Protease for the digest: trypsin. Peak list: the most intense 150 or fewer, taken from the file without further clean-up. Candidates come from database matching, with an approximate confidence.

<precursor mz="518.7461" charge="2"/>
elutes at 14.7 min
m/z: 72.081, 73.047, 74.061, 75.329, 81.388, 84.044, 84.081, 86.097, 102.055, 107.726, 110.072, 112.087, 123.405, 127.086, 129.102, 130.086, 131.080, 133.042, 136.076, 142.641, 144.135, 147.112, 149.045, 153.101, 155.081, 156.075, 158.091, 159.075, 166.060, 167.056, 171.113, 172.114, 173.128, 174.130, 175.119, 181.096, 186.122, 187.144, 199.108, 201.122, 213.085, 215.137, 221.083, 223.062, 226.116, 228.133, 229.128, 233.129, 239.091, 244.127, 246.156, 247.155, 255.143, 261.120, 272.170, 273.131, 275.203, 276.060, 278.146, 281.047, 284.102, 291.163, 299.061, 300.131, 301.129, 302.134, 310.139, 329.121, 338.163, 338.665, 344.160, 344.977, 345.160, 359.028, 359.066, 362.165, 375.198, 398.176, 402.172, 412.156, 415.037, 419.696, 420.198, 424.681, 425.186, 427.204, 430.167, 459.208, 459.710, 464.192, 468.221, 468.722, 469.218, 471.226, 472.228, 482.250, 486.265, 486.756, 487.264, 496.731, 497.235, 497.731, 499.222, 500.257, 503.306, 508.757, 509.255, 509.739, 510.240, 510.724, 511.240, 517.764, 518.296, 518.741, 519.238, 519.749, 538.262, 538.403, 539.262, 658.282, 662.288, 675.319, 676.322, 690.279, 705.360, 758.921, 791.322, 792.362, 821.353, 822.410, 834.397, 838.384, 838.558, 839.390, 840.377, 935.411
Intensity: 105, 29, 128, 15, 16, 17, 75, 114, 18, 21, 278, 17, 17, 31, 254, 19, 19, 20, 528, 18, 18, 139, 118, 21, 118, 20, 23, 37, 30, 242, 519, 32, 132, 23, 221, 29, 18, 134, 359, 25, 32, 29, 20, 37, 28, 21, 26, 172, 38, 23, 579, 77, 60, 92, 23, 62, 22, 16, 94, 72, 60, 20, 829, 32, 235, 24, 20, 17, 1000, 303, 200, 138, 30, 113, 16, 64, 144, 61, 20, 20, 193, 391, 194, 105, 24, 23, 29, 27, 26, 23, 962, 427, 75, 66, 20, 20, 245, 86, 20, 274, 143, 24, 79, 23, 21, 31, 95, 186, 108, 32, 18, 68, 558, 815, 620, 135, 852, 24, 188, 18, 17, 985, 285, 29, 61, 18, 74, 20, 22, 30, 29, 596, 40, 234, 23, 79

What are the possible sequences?
TPYHYEAR 99%

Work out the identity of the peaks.
74.061,a1
84.044,E-H2O immonium
102.055,E immonium
110.072,H immonium
112.087,R-NH3 immonium
136.076,Y immonium
158.091,y1-NH3
171.113,a2
172.114,a2 isotope
175.119,y1
181.096,b2-H2O
199.108,b2
229.128,y2-NH3
246.156,y2
261.120,y4-NH3^2+
301.129,YH internal
302.134,YH internal isotope
338.163,y5^2+
338.665,y5^2+ isotope
344.160,b3-H2O
345.160,b3-H2O isotope
375.198,y3
419.696,y6^2+
420.198,y6^2+ isotope
464.192,YHY internal
468.221,y7^2+
468.722,y7^2+ isotope
509.739,precursor-H2O^2+
510.240,precursor-H2O^2+ isotope
518.741,precursor^2+
519.238,precursor^2+ isotope
538.262,y4
539.262,y4 isotope
662.288,b5
675.319,y5
676.322,y5 isotope
821.353,y6-NH3
838.384,y6
839.390,y6 isotope

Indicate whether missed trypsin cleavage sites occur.
None were missed.